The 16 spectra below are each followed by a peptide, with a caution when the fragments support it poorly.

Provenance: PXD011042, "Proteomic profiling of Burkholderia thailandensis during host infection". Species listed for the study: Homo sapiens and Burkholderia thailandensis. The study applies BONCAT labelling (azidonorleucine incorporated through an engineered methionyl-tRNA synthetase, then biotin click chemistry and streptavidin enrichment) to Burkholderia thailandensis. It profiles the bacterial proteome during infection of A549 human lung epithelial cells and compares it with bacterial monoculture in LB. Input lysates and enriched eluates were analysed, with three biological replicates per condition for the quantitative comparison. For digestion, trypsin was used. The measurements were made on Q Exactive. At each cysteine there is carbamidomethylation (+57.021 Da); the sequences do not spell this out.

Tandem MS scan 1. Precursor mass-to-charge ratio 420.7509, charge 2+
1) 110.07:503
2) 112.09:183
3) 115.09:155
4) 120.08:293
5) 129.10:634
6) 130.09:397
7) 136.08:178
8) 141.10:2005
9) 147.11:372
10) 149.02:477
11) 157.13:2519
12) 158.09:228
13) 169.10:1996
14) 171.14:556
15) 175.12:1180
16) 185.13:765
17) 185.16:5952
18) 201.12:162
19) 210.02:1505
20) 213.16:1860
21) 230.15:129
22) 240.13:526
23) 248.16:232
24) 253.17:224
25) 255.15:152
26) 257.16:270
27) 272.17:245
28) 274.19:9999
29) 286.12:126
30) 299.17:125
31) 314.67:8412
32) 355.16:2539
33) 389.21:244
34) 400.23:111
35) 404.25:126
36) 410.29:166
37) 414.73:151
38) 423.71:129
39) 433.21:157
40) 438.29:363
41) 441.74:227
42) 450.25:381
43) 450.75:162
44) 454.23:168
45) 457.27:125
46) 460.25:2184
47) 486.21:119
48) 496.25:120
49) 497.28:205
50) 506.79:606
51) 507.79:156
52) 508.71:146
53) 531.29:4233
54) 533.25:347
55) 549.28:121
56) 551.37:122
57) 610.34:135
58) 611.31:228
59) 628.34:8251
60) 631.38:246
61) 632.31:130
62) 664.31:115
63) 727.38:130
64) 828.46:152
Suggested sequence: IVPAADVR
Match probability: 95%
Modified residues: none
Protein's organism: Burkholderia thailandensis
Annotated peaks:
m/z 112.09: imm(R-NH3)
m/z 141.10: internal-PA-CO
m/z 158.09: y1-NH3
m/z 169.10: internal-PA
m/z 175.12: y1
m/z 185.16: a2
m/z 213.16: b2
m/z 240.13: internal-PAA
m/z 257.16: y2-NH3
m/z 274.19: y2
m/z 314.67: y6++
m/z 355.16: internal-PAAD
m/z 389.21: y3
m/z 454.23: internal-PAADV
m/z 460.25: y4
m/z 531.29: y5
m/z 610.34: y6-H2O
m/z 611.31: y6-NH3
m/z 628.34: y6

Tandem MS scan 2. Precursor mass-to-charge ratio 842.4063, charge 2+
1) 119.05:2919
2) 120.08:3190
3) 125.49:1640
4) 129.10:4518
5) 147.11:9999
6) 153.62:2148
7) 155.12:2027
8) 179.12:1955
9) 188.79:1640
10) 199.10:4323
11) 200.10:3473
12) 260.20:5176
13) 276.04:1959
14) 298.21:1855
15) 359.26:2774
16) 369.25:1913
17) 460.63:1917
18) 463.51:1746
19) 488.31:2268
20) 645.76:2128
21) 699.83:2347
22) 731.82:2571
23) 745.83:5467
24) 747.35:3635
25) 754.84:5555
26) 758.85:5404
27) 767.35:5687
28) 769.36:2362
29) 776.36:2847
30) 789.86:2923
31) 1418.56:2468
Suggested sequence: no reliable match

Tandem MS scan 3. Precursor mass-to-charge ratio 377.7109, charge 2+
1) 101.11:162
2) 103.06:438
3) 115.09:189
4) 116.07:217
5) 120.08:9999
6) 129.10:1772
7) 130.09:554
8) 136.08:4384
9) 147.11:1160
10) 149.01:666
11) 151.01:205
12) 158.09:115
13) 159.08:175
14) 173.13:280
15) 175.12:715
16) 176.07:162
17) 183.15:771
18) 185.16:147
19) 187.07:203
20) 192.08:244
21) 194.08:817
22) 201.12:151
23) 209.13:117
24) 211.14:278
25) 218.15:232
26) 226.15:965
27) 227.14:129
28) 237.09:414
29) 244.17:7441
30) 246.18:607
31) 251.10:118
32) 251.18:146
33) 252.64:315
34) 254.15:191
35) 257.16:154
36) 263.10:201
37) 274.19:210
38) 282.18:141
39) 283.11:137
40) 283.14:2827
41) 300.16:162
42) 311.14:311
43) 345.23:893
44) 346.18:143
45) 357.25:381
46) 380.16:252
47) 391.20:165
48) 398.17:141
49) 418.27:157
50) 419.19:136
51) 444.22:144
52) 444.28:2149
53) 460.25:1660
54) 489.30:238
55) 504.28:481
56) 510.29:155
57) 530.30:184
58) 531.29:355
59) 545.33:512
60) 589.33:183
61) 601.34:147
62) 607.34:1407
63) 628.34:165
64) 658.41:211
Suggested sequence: NPADLPK
Match probability: 35%
Alternative assignments: other 65%
Annotated peaks:
m/z 101.11: imm(K)
m/z 129.10: y1-H2O
m/z 130.09: y1-NH3
m/z 147.11: y1
m/z 226.15: y2-H2O
m/z 227.14: y2-NH3
m/z 244.17: y2
m/z 283.14: b3
m/z 300.16: internal-ADL
m/z 357.25: y3
m/z 380.16: b4-H2O
m/z 398.17: b4

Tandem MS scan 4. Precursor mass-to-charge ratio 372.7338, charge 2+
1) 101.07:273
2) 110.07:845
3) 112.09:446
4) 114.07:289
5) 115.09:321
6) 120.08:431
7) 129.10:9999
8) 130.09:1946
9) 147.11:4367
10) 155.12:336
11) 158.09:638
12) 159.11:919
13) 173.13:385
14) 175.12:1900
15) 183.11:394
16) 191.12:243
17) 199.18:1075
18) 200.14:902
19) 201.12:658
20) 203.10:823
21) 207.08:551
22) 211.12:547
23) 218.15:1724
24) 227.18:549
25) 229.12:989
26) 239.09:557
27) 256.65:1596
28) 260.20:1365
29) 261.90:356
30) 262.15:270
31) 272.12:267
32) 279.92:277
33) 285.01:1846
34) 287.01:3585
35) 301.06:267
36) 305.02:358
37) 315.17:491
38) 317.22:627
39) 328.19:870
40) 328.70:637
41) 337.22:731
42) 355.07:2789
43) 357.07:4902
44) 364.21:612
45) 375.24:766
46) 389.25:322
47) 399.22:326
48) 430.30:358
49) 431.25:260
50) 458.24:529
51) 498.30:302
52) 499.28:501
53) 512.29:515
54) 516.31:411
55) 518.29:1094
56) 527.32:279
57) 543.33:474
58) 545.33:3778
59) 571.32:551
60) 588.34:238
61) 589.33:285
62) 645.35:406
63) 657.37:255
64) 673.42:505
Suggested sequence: AKDIVAK
Match probability: 95%
Modified residues: none
Protein's organism: Burkholderia thailandensis
Annotated peaks:
m/z 129.10: y1-H2O
m/z 130.09: y1-NH3
m/z 147.11: y1
m/z 183.11: b2-NH3
m/z 200.14: b2
m/z 201.12: y2-NH3
m/z 218.15: y2
m/z 315.17: b3
m/z 317.22: y3
m/z 328.19: internal-DIV
m/z 328.70: y6-NH3++
m/z 337.22: y6++
m/z 399.22: internal-DIVA
m/z 430.30: y4
m/z 527.32: b5
m/z 545.33: y5
m/z 673.42: y6

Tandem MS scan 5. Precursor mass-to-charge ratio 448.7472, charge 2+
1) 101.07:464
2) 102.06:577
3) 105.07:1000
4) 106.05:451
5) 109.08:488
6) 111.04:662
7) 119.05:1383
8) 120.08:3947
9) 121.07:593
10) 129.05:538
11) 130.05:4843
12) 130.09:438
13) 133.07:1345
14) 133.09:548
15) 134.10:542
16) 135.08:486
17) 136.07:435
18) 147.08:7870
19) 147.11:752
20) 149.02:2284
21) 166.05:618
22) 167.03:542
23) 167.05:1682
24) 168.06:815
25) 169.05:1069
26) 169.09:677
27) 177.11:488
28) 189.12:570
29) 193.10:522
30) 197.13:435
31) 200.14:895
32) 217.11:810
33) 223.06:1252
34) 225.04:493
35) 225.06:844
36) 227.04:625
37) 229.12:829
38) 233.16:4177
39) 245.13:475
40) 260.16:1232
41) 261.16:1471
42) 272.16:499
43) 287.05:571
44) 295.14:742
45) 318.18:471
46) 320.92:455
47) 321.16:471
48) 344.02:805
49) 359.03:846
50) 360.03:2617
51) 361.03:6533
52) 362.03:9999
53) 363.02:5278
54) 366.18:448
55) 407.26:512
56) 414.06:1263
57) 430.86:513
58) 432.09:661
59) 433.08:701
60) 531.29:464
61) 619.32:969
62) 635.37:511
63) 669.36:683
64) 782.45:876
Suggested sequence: no confident match

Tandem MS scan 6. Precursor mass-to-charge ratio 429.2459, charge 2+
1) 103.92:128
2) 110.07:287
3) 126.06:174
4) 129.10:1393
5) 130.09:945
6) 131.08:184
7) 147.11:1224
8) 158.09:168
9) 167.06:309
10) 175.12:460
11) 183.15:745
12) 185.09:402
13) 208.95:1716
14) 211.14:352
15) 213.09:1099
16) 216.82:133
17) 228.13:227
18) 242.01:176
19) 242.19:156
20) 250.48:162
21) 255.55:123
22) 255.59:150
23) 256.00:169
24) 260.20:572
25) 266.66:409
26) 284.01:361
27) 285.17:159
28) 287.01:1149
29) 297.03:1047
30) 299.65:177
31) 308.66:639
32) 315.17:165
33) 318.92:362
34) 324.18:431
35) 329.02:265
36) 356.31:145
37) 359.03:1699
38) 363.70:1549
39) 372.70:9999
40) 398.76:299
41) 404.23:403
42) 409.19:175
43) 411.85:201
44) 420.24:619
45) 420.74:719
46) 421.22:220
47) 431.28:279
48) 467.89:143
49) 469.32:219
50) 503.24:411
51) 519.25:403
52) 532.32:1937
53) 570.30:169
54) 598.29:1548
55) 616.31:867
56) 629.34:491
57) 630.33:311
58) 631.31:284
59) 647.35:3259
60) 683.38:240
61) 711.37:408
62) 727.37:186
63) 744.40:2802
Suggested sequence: LPDTQRK
Match probability: 75%
Alternative assignments: other 25%
Annotated peaks:
m/z 129.10: y1-H2O
m/z 130.09: y1-NH3
m/z 147.11: y1
m/z 183.15: a2
m/z 185.09: internal-PD-CO
m/z 211.14: b2
m/z 213.09: internal-PD
m/z 266.66: y4++
m/z 285.17: internal-QR
m/z 324.18: y5++
m/z 363.70: y6-H2O++
m/z 372.70: y6++
m/z 420.24: parent-H2O++
m/z 431.28: y3
m/z 532.32: y4
m/z 598.29: internal-PDTQR
m/z 629.34: y5-H2O
m/z 647.35: y5
m/z 711.37: b6
m/z 727.37: y6-NH3
m/z 744.40: y6

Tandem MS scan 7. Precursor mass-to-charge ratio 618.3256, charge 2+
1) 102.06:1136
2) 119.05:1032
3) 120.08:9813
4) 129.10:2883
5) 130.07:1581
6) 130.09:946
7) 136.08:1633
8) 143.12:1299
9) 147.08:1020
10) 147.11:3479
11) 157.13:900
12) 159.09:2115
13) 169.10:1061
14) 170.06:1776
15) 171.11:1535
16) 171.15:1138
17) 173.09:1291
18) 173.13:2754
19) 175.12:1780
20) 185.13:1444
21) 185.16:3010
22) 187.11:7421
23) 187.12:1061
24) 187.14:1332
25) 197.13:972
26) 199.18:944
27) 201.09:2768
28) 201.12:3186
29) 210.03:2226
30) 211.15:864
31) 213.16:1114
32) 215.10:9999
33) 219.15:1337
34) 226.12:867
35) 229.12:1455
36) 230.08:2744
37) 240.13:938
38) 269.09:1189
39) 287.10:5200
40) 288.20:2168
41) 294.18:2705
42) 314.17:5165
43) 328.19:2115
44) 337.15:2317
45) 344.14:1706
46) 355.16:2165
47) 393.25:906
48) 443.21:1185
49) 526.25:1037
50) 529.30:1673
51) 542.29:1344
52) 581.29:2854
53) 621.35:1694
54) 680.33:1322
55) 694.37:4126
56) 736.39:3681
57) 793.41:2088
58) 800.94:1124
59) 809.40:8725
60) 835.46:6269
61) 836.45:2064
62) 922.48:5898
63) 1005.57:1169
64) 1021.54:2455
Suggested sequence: DVVIDIVCFR
Match probability: 90%
Modified residues: only the fixed ones
Protein's organism: Burkholderia thailandensis
Annotated peaks:
m/z 120.08: imm(F)
m/z 175.12: y1
m/z 187.11: a2
m/z 215.10: b2
m/z 314.17: b3
m/z 328.19: internal-VID
m/z 542.29: b5
m/z 581.29: y4
m/z 694.37: y5
m/z 809.40: y6
m/z 922.48: y7
m/z 1021.54: y8

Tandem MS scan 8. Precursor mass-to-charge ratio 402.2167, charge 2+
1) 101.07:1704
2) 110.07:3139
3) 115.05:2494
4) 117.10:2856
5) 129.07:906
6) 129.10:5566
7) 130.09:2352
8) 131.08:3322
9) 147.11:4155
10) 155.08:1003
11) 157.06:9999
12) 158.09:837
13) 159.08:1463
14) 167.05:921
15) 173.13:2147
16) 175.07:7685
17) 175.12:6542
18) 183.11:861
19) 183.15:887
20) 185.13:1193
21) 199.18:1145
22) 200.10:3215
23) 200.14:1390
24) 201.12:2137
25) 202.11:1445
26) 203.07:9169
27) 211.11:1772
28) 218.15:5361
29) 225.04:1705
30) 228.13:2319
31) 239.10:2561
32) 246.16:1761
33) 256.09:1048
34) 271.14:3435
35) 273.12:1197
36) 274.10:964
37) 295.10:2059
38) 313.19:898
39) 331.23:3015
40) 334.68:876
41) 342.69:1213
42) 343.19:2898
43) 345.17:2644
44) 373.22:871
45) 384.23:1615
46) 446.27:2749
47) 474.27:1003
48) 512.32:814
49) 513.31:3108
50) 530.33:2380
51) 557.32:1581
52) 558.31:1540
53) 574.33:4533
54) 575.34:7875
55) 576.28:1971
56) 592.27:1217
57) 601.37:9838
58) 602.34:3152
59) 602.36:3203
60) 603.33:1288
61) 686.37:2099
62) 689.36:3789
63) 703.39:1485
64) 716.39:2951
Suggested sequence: SDAQALAK
Match probability: 95%
Modified residues: none
Protein's organism: Burkholderia thailandensis
Annotated peaks:
m/z 101.07: imm(Q)
m/z 129.10: y1-H2O
m/z 130.09: y1-NH3
m/z 147.11: y1
m/z 175.07: a2
m/z 200.14: y2-H2O
m/z 201.12: y2-NH3
m/z 203.07: b2
m/z 218.15: y2
m/z 256.09: b3-H2O
m/z 271.14: internal-AQA
m/z 274.10: b3
m/z 313.19: internal-QAL
m/z 331.23: y3
m/z 513.31: y5-NH3
m/z 530.33: y5
m/z 601.37: y6
m/z 716.39: y7

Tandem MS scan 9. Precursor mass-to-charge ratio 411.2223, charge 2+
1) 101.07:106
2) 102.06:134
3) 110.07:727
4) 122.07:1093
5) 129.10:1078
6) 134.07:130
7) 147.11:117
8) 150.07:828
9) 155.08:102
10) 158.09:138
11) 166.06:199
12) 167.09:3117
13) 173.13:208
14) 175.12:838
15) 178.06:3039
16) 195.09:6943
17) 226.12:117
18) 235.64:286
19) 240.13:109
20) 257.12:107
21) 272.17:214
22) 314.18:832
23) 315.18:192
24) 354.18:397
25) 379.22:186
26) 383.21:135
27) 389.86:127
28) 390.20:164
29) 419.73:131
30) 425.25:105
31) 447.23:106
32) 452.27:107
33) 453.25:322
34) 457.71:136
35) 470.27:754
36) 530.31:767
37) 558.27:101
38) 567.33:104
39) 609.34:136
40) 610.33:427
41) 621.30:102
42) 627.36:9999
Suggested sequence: GHPGAQVR
Match probability: 55%
Alternative assignments: other 45%
Annotated peaks:
m/z 101.07: imm(Q)
m/z 110.07: imm(H)
m/z 155.08: internal-PG
m/z 158.09: y1-NH3
m/z 167.09: a2
m/z 175.12: y1
m/z 195.09: b2
m/z 226.12: internal-PGA
m/z 257.12: internal-GAQ
m/z 314.18: y6++
m/z 354.18: internal-PGAQ
m/z 453.25: internal-PGAQV
m/z 530.31: y5
m/z 610.33: y6-NH3
m/z 627.36: y6

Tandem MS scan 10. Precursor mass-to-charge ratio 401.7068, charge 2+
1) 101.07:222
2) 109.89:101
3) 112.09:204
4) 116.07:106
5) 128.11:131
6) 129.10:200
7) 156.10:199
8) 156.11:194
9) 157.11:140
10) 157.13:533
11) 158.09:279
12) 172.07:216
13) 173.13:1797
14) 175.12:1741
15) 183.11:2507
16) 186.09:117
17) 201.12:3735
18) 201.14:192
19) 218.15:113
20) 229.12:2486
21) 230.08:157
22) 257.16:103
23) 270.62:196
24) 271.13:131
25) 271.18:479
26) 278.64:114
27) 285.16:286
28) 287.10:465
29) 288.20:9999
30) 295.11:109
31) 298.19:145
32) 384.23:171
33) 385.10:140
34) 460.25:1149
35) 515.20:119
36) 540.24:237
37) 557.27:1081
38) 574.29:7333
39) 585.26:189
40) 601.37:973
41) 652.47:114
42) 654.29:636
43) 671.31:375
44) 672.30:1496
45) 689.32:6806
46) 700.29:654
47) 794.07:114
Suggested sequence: LDNGDLR
Match probability: 90%
Modified residues: none
Protein's organism: Burkholderia thailandensis
Annotated peaks:
m/z 112.09: imm(R-NH3)
m/z 157.11: y1-H2O
m/z 158.09: y1-NH3
m/z 172.07: internal-NG
m/z 175.12: y1
m/z 201.12: a2
m/z 229.12: b2
m/z 230.08: internal-DN
m/z 271.18: y2-NH3
m/z 278.64: y5-H2O++
m/z 287.10: internal-DNG
m/z 288.20: y2
m/z 460.25: y4
m/z 557.27: y5-NH3
m/z 574.29: y5
m/z 671.31: y6-H2O
m/z 672.30: y6-NH3
m/z 689.32: y6

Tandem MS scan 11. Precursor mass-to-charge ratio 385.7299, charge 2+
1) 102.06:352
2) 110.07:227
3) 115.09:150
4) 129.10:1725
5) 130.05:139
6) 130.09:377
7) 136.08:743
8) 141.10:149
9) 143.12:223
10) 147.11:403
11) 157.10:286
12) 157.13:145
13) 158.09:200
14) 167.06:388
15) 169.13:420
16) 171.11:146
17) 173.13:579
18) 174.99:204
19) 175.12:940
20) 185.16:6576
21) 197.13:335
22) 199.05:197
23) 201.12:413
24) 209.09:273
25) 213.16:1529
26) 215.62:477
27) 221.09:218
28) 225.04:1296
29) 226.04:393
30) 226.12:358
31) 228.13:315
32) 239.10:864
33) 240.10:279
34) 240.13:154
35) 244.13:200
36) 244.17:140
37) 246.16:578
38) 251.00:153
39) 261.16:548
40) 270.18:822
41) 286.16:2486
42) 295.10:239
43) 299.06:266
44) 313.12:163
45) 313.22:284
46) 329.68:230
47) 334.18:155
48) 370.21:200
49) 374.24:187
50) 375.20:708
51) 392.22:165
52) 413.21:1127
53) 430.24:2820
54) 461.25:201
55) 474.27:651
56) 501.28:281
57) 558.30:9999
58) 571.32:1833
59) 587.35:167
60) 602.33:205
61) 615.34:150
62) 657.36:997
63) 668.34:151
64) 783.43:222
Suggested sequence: LVGAPGTR
Match probability: 85%
Alternative assignments: other 15%
Modified residues: none
Protein's organism: Burkholderia thailandensis
Annotated peaks:
m/z 129.10: internal-VG-CO
m/z 157.10: internal-VG
m/z 158.09: y1-NH3
m/z 175.12: y1
m/z 185.16: a2
m/z 213.16: b2
m/z 215.62: y4++
m/z 226.12: internal-GAP
m/z 228.13: internal-VGA
m/z 270.18: b3
m/z 413.21: y4-NH3
m/z 430.24: y4
m/z 501.28: y5
m/z 558.30: y6
m/z 657.36: y7

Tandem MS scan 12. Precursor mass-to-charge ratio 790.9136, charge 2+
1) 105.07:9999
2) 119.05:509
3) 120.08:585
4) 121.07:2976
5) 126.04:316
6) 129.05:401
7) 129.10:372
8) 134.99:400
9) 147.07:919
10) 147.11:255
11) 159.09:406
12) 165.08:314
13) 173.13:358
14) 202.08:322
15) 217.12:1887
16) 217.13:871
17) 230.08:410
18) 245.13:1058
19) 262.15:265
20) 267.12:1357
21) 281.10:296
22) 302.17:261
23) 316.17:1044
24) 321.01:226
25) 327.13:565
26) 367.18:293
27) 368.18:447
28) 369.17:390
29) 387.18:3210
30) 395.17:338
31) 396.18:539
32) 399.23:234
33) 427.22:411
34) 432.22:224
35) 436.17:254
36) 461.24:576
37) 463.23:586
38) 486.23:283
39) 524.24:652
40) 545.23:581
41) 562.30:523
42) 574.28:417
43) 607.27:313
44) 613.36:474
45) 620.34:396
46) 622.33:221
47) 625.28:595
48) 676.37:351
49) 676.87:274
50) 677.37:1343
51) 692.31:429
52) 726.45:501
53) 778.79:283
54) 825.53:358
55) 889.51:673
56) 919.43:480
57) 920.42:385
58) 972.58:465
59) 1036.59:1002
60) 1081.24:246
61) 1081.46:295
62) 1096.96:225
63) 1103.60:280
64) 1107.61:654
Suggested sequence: NDPFAFVLGGGM[Oxidation]VIK
Match probability: 95%
Modified residues: oxidation on M12
Protein's organism: Burkholderia thailandensis
Annotated peaks:
m/z 120.08: imm(F)
m/z 129.10: y1-H2O
m/z 147.11: y1
m/z 202.08: a2
m/z 230.08: b2
m/z 327.13: b3
m/z 545.23: b5
m/z 613.36: y7-CH4SO
m/z 620.34: y6
m/z 676.37: y13++
m/z 677.37: y7
m/z 692.31: b6
m/z 726.45: y8-CH4SO
m/z 889.51: y9
m/z 1036.59: y10
m/z 1107.61: y11

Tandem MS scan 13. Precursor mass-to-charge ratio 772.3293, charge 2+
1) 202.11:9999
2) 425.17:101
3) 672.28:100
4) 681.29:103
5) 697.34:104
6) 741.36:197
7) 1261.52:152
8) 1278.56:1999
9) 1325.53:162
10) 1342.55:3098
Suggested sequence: no confident match

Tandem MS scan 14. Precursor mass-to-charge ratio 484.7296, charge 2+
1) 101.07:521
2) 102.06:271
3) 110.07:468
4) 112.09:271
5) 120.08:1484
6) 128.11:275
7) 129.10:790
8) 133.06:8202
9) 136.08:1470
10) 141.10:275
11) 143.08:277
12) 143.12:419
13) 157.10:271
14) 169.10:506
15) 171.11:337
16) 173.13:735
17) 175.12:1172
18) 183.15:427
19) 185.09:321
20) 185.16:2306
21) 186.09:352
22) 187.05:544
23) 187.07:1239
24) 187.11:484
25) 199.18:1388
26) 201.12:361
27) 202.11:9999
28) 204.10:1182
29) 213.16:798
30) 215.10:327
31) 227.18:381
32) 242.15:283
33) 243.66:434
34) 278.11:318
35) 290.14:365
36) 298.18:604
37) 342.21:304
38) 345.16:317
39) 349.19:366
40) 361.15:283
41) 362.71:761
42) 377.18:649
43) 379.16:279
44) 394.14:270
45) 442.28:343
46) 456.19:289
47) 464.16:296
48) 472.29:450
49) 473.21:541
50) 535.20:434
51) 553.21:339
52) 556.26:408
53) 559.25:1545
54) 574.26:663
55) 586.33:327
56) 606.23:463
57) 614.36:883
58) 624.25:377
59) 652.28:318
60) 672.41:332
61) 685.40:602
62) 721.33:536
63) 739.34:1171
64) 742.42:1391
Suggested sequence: no peptide assigned

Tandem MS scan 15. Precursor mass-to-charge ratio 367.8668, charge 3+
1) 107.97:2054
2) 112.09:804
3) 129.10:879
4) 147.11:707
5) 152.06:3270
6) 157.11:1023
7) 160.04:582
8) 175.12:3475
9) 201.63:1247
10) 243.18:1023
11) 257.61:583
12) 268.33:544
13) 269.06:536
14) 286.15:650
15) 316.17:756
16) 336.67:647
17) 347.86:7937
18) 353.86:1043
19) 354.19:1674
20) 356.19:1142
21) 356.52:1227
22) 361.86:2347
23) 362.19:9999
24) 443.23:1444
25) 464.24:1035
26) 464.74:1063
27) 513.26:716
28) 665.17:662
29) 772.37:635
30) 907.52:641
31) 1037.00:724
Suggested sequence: no reliable match

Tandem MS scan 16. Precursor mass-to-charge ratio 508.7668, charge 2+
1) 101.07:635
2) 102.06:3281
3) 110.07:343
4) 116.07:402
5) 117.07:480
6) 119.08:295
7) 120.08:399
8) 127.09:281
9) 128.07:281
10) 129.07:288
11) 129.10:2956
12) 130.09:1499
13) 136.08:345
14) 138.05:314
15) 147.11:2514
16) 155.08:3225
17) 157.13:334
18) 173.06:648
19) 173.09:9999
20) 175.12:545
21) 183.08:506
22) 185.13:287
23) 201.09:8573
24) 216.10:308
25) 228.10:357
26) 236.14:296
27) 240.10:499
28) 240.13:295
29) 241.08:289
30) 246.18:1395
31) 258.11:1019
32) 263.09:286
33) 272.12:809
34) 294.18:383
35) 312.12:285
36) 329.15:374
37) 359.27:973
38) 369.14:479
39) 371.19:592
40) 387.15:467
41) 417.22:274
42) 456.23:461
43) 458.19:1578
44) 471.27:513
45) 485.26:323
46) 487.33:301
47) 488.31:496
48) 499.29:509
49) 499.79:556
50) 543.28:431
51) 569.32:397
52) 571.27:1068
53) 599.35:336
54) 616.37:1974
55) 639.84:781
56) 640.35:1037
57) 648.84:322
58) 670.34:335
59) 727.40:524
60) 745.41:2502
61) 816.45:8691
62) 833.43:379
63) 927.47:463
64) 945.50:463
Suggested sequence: EAAEERRR
Match probability: 55%
Alternative assignments: AEAALDALDK 25%; other 20%
More than one sequence is compatible with the scan.
Annotated peaks, assuming the first:
m/z 102.06: a1
m/z 173.09: a2
m/z 175.12: y1
m/z 183.08: b2-H2O
m/z 201.09: b2
m/z 272.12: b3
m/z 487.33: y3
m/z 616.37: y4
m/z 727.40: y5-H2O
m/z 745.41: y5
m/z 816.45: y6